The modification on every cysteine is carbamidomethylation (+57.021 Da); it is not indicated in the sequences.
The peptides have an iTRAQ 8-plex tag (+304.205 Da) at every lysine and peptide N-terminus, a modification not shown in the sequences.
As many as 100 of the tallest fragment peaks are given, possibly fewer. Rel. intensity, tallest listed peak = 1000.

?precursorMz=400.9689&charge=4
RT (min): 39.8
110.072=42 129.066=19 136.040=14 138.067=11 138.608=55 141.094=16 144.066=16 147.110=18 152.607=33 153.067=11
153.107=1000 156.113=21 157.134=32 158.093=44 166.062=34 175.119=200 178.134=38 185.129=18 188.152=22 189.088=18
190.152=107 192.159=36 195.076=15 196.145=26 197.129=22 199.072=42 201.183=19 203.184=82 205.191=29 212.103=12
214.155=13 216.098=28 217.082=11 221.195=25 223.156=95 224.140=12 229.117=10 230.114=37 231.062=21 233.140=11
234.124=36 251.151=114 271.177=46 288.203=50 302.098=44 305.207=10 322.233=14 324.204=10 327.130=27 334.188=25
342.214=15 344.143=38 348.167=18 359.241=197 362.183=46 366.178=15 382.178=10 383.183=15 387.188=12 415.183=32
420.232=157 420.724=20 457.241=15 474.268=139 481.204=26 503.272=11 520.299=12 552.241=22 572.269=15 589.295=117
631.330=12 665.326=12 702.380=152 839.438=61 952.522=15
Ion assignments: y1 +R = 175.12, y2 +L = 288.20, y3 +A = 359.24, y4 +D = 474.27, y5 +D = 589.30, y6 +L = 702.38, y7 +H = 839.44, y8 +I = 952.52, y1-NH3 = 158.09, y2-NH3 = 271.18, y3-NH3 = 342.21, y4-NH3 = 457.24, y5-NH3 = 572.27, b2-H2O = 503.27, b3-H2O = 631.33, internal DDA = 302.10, internal LDD = 344.14, internal HLD = 366.18, internal LDDA = 415.18, internal HLDD = 481.20, immonium H = 110.07
Candidate peptides: {"DTQIHLDDALR": "long shot", "DTQLHLDDAIR": "long shot", "DTQLHLDDALR": "long shot"}

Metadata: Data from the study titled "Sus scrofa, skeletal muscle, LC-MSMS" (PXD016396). The sample derives from Sus scrofa domesticus. Sample conditions: run type: fraction series; strain: Duroc x Landrace x Large White crossbred; material: longissimus dorsi skeletal muscle; multiplexed diets: control (1.31% lysine), lysine deficiency (0.83% lysine), lysine rescue, pooled reference; fraction: 8. enzyme=trypsin. Acquired on Orbitrap Fusion with HCD.